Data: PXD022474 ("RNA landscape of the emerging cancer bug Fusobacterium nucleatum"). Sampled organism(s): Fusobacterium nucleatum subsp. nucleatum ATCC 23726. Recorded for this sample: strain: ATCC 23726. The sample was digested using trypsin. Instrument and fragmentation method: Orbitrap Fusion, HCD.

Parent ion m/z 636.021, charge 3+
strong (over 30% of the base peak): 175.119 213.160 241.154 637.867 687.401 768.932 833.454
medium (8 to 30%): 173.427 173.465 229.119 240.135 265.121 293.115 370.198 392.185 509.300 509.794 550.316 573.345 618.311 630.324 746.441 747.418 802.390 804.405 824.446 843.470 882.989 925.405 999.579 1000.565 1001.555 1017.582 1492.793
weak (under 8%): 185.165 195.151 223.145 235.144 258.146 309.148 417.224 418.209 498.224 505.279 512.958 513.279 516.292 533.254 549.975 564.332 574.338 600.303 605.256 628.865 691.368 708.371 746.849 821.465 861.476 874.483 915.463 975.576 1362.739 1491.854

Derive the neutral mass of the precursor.
It comes to 1905.041 Da, via (m/z − 1.00728) × 3.

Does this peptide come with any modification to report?
Yes (acetylation on the N-terminus).

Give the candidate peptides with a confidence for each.
* (ac)-VVEYVEKPVIVYRDR - probable

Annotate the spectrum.
- y13 2+, 833.454
- a2, 213.160
- y12 2+, 768.932
- y11 2+, 687.401
- b2, 241.154
- y1, 175.119
- y10 2+, 637.867
- y9 2+, 573.345
- b3, 370.198
- y8 2+, 509.300
- y8-NH3, 1000.565
- y13-H2O 2+, 824.446
- EK-H2O internal, 240.135
- y8, 1017.582
- y14 2+, 882.989
- EY internal, 293.115
- VEY internal, 392.185
- EY-CO internal, 265.121
- VE internal, 229.119
- y8-H2O, 999.579
- b2-H2O, 223.145
- y10-H2O 2+, 628.865
- EK internal, 258.146
- y9-H2O 2+, 564.332
- y14-NH3 2+, 874.483
- y6, 821.465
- y12 3+, 512.958